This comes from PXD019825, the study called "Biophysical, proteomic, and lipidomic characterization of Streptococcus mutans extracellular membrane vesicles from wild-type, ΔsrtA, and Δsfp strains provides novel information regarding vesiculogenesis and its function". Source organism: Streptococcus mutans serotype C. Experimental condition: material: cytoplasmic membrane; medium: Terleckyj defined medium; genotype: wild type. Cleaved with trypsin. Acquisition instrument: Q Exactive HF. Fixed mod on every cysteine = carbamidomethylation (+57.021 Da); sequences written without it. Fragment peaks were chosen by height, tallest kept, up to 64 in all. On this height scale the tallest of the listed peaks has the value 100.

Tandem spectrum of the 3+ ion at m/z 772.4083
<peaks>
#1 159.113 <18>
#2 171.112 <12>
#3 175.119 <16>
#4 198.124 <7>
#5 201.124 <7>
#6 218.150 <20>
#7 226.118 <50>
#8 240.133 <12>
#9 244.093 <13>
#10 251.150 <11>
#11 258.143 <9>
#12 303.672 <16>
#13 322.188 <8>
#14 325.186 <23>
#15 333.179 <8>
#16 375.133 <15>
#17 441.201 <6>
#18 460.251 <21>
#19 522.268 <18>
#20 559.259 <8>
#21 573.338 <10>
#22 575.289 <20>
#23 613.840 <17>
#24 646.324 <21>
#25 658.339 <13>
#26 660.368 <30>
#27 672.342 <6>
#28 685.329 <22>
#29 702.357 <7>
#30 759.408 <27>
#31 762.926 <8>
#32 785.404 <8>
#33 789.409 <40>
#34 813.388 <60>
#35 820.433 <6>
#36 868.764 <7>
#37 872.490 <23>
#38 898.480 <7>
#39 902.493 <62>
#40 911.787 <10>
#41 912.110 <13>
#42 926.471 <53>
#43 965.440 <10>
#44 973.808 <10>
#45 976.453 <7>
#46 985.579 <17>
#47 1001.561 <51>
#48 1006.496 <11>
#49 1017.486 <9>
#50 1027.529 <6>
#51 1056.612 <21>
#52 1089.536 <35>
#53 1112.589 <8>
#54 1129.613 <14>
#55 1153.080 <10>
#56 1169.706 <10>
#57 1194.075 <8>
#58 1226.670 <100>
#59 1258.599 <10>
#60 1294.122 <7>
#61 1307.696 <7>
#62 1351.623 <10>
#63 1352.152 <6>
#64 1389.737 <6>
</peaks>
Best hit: IHAAEYQLYPQVLESLGVER [0.99]
PTMs: none; Molecular formula: C105H163N27O32; Precursor error: +3.2 ppm; Intensity explained: 62%; Bond coverage: 15 of 19; Source protein: Phosphoribosylglycinamide formyltransferase (purN, A0AAX1K1L7); Protein's organism: Streptococcus mutans; Order not fixed by the main ion series: I1-H2, A4-E5, G17-E19
Identified fragments:
ion	m/z
internal LG	171.112
y1	175.119
internal PQ-CO	198.124
internal SL	201.124
internal PQ	226.118
internal SLG-H2O	240.133
b2	251.150
internal SLG	258.143
b3	322.188
internal PQV	325.186
y4	460.251
b5	522.268
y5	573.338
y11²⁺	613.840
y6	660.368
b6	685.329
y7	789.409
b7	813.388
a8	898.480
y8	902.493
b8	926.471
y9	1001.561
b9	1089.536
y10-NH3	1112.589
y10	1129.613
y11	1226.670
y12	1389.737